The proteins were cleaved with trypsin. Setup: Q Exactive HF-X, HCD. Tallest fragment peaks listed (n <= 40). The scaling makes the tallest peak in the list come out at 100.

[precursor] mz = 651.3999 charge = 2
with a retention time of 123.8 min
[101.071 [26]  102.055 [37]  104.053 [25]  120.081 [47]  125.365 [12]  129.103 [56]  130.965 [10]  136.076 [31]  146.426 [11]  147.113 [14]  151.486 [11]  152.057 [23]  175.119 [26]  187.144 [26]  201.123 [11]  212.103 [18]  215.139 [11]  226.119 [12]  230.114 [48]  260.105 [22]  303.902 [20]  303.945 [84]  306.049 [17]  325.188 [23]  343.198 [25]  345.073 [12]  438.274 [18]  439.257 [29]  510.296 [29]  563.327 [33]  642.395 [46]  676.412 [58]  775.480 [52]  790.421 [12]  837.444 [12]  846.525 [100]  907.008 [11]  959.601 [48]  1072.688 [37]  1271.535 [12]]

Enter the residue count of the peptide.
Residues: 11.

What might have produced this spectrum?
{"QTLLAVLQFLR": "very high"}

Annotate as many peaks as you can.
m/z 101.07: a1
m/z 120.08: imm F
m/z 175.12: y1
m/z 187.14: int(TL-CO)
m/z 212.10: b2-H2O
m/z 215.14: int(TL)
m/z 230.11: b2
m/z 325.19: b3-H2O
m/z 343.20: b3
m/z 438.27: b4-H2O
m/z 439.26: b4-NH3
m/z 510.30: b5-NH3
m/z 563.33: y4
m/z 642.40: precursor-H2O++
m/z 676.41: y5
m/z 775.48: y6
m/z 846.53: y7
m/z 959.60: y8
m/z 1072.69: y9

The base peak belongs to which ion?
Identity of m/z 846.525: y7 - the last 7 residues (AVLQFLR), charge 1+.